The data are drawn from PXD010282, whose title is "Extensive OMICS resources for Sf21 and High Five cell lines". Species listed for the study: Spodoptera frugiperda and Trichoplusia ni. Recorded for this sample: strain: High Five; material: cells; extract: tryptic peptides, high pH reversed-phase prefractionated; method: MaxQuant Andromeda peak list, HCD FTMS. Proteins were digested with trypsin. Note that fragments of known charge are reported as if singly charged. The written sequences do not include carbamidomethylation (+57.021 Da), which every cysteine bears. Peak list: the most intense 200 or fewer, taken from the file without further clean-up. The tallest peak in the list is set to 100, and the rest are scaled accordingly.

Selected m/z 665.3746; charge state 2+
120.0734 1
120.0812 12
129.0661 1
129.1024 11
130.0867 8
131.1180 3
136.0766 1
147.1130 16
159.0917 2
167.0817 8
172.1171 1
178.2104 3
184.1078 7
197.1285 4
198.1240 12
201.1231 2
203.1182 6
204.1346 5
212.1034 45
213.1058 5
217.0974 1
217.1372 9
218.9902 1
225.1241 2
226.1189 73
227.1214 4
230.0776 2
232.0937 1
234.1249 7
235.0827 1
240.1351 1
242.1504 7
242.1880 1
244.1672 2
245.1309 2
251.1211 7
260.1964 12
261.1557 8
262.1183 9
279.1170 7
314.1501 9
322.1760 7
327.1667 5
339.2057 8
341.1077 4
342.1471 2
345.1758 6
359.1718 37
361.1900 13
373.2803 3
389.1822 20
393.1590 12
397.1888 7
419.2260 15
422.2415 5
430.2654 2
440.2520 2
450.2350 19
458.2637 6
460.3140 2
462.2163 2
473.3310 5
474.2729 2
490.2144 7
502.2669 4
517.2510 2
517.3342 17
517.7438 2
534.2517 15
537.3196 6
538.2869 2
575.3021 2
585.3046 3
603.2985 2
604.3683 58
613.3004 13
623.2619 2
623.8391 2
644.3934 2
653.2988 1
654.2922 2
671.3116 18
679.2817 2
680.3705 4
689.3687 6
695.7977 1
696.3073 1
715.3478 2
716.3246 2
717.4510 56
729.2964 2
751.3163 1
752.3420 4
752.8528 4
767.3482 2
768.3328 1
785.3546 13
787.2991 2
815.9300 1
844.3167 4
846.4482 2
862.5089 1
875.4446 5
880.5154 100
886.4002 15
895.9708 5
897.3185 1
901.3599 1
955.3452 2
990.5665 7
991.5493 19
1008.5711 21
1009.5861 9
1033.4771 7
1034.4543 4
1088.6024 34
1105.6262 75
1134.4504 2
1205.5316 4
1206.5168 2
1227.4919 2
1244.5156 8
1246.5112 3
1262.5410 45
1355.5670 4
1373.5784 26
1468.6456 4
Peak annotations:
  147.1130 y_1 +K
  260.1964 y_2 +L
  373.2803 y_3 +L
  460.3140 y_4 +S
  517.3342 y_5 +G
  604.3683 y_6 +S
  717.4510 y_7 +L
  880.5154 y_8 +Y
  1008.5711 y_9 +Q
  1105.6262 y_10 +P
  225.1241 b_2 +[Gln->pyro-Glu]-QL
  322.1760 b_3 +P
  450.2350 b_4 +Q
  613.3004 b_5 +Y
  129.1024 y_1-H2O
  130.0867 y_1-NH3
  242.1880 y_2-H2O
  862.5089 y_8-H2O
  990.5665 y_9-H2O
  991.5493 y_9-NH3
  1088.6024 y_10-NH3
  197.1285 a_2
  422.2415 a_4
  585.3046 a_5
  198.1240 int PQ-CO
  201.1231 int LS
  226.1189 int PQ
  232.0937 int SGS
  339.2057 int LPQ
  345.1758 int LSGS
  389.1822 int PQY
  502.2669 int LPQY
  136.0766 imm Y
  227.1214 int PQ isotope
Candidate: [Gln->pyro-Glu]-QLPQYLSGSLLK - 0.99
Formula: C62H100N14O18
Monoisotopic mass: 1328.7340 Da
Explained intensity: 53%
Bonds covered: 10 of 11
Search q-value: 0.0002
Source protein: Poly(A) polymerase (LOC113505104, A0A7E5WT09)
Position in protein: 543-554
Neutral mass: 1328.735 Da
Order not shown by the fragments: Q1-L2